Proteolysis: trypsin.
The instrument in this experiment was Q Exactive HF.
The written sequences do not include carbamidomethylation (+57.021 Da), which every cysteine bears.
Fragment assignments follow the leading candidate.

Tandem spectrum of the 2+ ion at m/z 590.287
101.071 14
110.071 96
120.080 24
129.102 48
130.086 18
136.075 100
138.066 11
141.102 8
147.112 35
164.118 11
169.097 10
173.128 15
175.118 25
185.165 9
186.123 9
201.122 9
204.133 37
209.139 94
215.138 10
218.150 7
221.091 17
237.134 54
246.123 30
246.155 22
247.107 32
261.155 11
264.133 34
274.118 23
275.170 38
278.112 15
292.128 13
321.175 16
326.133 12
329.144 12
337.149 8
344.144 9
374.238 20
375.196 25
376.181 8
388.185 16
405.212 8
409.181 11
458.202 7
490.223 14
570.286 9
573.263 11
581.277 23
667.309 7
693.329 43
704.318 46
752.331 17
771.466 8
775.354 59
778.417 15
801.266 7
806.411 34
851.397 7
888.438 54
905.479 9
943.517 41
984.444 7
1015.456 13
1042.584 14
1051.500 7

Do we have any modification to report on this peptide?
No reportable modification.

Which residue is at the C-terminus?
It is arginine (R).

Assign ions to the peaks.
a(1)+ = 101.071 | immonium Y = 136.075 | y(1)+ = 175.118 | y(2)+ = 246.155 | a(2)+ = 264.133 | b(2)-H2O+ = 274.118 | b(2)+ = 292.128 | internal VDE-H2O = 326.133 | internal VDE = 344.144 | y(3)+ = 375.196 | y(7)++ = 388.185 | b(3)+ = 405.212 | y(4)+ = 490.223 | b(5)-H2O+ = 573.263 | parent-H2O++ = 581.277 | y(6)+ = 704.318 | y(7)+ = 775.354 | y(8)+ = 888.438 | y(9)+ = 1051.500

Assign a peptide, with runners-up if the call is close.
QYLADVDEAR (0.99)

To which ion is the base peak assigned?
The peak at m/z 136.075 is the ion immonium Y, which here means the immonium ion of tyrosine.

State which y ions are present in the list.
y1, y2, y3, y4, y6, y7, y8 and y9.